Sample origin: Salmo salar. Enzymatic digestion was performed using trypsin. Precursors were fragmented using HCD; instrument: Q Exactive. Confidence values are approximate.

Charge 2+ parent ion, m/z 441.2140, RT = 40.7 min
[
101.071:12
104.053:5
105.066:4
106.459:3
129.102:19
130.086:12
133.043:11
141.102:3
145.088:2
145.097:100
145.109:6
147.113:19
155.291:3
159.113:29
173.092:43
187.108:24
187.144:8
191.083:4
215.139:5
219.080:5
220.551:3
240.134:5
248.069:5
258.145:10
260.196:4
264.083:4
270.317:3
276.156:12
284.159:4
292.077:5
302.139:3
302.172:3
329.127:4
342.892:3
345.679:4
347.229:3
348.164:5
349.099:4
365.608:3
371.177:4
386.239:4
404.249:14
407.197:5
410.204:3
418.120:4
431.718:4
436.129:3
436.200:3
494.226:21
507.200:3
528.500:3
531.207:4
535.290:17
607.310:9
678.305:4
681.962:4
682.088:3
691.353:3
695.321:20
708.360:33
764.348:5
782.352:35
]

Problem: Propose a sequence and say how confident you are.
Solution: VSC(+57.02)MGSLK (99%)

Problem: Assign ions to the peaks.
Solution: y1 147.113 | y2 260.196 | y3 347.229 | y4 404.249 | y5 535.290 | y6 695.321 | y6^2+ 348.164 | y7 782.352 | b2 187.108 | y1-18 129.102 | y1-17 130.086 | y4-18 386.239 | y7-18 764.348 | b3-18 329.127 | a2 159.113 | internal-GSL-18 240.134 | internal-GSL 258.145 | internal-C(+57.02)MG 349.099 | internal-SC(+57.02)MG 436.129 | M immonium 104.053 | C(cam) immonium 133.043
Probably co-isolated: TATLSMEK, 2+, precursor 440.73. Ions: b2 173.092 | y2 276.156 | y3 407.197 | y4 494.226 | y5 607.310 | y6 708.360